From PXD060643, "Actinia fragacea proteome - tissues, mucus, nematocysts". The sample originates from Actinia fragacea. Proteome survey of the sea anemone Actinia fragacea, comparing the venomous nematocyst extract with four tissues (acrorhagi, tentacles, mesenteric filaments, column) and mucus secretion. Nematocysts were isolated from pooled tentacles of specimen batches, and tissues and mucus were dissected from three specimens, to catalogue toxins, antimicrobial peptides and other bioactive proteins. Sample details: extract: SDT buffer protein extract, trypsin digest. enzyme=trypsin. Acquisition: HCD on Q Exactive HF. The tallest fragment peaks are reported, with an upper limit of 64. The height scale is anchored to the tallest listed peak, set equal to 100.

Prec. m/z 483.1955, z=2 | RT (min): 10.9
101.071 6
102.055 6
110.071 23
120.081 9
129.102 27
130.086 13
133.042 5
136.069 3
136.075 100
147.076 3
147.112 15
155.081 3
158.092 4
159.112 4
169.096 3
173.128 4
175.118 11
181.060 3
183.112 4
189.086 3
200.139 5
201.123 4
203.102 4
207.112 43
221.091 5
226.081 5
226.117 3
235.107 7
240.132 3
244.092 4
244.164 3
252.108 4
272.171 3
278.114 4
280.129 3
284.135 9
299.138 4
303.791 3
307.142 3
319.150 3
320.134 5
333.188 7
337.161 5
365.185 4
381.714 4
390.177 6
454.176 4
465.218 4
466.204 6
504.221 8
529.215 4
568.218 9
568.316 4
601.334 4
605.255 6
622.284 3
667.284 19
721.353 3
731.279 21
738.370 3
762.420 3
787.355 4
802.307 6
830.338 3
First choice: AYYNC[Carbamidomethyl]M[Oxidation]K, fairly confident, 90%
PTMs: carbamidomethylation on C5 and oxidation on M6 | Monoisotopic mass: 964.3783 Da | Mass error: -1.9 ppm | Matched intensity: 54% | Backbone bonds with an ion: 4 of 6 | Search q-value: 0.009 | From protein: Uncharacterized protein LOC116303925 (LOC116303925, A0A6P8IT01) | Protein positions: 64-70 | Stretches of unproven order: A1-Y2, C5-M6
Peak annotations: 147.11 is y1 +K; 454.18 is y3 +C[Carbamidomethyl]M[Oxidation]; 568.22 is y4 +N; 731.28 is y5 +Y; 235.11 is b2 +AY; 129.10 is y1-18; 130.09 is y1-17; 390.18 is y3-64; 504.22 is y4-64; 667.28 is y5-64; 207.11 is a2; 278.11 is int. YN; 133.04 is imm C(cam); 136.08 is imm Y